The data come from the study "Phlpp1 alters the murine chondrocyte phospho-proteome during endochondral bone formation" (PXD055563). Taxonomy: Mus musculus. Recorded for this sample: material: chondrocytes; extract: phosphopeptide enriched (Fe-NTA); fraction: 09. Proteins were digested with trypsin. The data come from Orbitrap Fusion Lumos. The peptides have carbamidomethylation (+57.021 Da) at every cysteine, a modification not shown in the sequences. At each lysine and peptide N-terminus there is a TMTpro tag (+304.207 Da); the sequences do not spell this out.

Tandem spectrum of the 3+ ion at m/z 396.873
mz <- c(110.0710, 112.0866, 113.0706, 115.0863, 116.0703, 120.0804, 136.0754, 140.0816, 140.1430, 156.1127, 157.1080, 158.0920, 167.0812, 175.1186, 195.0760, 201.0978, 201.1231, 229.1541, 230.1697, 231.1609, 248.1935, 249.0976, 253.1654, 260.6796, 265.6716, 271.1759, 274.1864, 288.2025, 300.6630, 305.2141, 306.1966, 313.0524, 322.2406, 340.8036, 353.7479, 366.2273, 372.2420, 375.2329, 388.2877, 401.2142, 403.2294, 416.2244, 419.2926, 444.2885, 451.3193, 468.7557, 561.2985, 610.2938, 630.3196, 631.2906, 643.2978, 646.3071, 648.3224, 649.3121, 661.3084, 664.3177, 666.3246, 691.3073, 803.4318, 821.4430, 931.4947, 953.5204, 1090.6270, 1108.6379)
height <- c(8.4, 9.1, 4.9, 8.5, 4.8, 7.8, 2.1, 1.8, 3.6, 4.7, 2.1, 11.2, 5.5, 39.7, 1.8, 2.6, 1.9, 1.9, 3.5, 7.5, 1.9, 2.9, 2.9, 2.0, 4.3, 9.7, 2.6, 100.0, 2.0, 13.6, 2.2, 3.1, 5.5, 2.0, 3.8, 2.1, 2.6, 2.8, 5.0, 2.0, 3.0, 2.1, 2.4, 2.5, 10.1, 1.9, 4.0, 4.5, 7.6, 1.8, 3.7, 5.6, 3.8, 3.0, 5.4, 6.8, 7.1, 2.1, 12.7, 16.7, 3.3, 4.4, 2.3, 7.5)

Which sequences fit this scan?
RS(+79.97)GTDLR
Confidence in the match: confident

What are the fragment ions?
112.0866 (imm(R-NH3)) | 157.1080 (y1-H2O) | 158.0920 (y1-NH3) | 175.1186 (y1) | 231.1609 (b1^2+) | 265.6716 (b2-H3PO4^2+) | 271.1759 (y2-NH3) | 288.2025 (y2) | 305.2141 (cleaved tag) | 403.2294 (y3) | 561.2985 (y5) | 630.3196 (y6-H3PO4) | 803.4318 (b5-H3PO4)

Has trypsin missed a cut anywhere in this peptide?
Number missed: 1, directly after R1.

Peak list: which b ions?
b1.

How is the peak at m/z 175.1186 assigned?
Ion y1 is the peak at m/z 175.1186: the last residue (R), charge 1+.

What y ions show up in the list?
y1, y2, y3 and y5.